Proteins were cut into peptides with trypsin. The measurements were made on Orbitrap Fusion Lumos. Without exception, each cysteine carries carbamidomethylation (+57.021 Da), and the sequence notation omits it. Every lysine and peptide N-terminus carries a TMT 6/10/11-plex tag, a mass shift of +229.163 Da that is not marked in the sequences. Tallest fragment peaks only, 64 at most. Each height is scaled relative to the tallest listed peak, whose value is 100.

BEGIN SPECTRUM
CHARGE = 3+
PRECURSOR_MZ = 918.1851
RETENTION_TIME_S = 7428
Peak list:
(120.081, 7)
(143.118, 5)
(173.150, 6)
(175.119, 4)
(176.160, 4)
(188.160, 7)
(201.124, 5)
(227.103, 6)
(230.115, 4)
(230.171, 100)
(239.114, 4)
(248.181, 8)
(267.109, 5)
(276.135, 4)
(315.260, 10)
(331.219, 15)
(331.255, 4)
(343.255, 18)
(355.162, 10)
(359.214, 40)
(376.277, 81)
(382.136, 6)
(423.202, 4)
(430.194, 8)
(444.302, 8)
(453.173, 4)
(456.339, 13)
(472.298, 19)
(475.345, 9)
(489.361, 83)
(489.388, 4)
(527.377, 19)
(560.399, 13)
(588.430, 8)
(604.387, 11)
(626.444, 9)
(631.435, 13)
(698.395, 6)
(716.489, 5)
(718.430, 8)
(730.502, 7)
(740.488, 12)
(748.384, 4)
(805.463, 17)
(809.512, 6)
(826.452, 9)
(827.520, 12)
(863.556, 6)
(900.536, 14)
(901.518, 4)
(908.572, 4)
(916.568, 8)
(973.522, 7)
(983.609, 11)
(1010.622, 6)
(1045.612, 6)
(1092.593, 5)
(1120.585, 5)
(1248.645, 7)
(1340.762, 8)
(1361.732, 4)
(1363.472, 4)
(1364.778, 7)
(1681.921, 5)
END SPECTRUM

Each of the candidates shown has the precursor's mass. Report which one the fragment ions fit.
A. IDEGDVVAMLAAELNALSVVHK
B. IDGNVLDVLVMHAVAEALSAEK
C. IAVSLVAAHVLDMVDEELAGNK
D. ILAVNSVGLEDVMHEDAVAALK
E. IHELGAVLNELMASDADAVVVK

Option D. Series b and y, matched ions: 2 for A, 2 for B, 3 for C, 15 for D and 4 for E.

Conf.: 99%
Assignments: 376.277: y1 | 489.361: y2 | 560.399: y3 | 631.435: y4 | 730.502: y5 | 916.568: y7 | 1045.612: y8 | 343.255: b1 | 456.339: b2 | 527.377: b3 | 626.444: b4 | 740.488: b5 | 827.520: b6 | 983.609: b8 | 1340.762: b11 | 809.512: b6-H2O | 908.572: b7-H2O | 315.260: a1 | 239.114: internal HE-CO | 267.109: internal HE | 382.136: internal HED | 453.173: internal HEDA | 230.171: cleaved tag
Probable second peptide in the scan: ELPEQFFQLVK, 2+, precursor 918.54. Ions: 472.298: b2 | 475.345: y2 | 588.430: y3 | 698.395: b4 | 716.489: y4 | 826.452: b5 | 863.556: y5 | 973.522: b6 | 1010.622: y6 | 1120.585: b7 | 1248.645: b8 | 1361.732: b9 | 1364.778: y9